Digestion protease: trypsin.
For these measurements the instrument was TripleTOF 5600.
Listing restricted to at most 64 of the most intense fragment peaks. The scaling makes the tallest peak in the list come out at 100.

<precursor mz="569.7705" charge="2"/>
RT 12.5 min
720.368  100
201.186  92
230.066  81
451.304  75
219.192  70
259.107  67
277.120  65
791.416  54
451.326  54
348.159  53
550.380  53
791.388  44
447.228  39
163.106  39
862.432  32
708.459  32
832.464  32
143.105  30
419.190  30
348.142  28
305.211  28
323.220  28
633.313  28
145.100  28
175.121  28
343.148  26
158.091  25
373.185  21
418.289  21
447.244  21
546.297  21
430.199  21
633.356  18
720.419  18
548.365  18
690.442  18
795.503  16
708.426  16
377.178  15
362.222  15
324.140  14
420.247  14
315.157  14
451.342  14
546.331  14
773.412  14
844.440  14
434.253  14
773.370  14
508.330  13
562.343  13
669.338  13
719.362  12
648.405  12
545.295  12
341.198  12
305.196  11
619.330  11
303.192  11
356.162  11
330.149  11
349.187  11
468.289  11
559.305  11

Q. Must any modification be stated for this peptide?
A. Yes. Present: acetylation on the N-terminus.

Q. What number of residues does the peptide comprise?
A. It has 12 residues.

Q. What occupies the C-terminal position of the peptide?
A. Arginine, written R.

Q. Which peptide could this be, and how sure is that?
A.
1. (+42.01)-SFAASSVGSGAR | confident

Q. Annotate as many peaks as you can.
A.
y1 +R: 175.121
y5: 447.228
y6 +V: 546.297
y7 +S: 633.313
y8 +S: 720.368
y9 +A: 791.388
y10 +A: 862.432
b2 +(+42.01)-SF: 277.120
b3 +A: 348.159
b4 +A: 419.190
y1-NH3: 158.091
y4-NH3: 373.185
y5-NH3: 430.199
y9-H2O: 773.370
y10-H2O: 844.440
b2-H2O: 259.107
b3-H2O: 330.149
internal FAAS: 377.178

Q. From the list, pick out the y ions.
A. y1, y5, y6, y7, y8, y9 and y10.

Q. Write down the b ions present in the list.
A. b2, b3 and b4.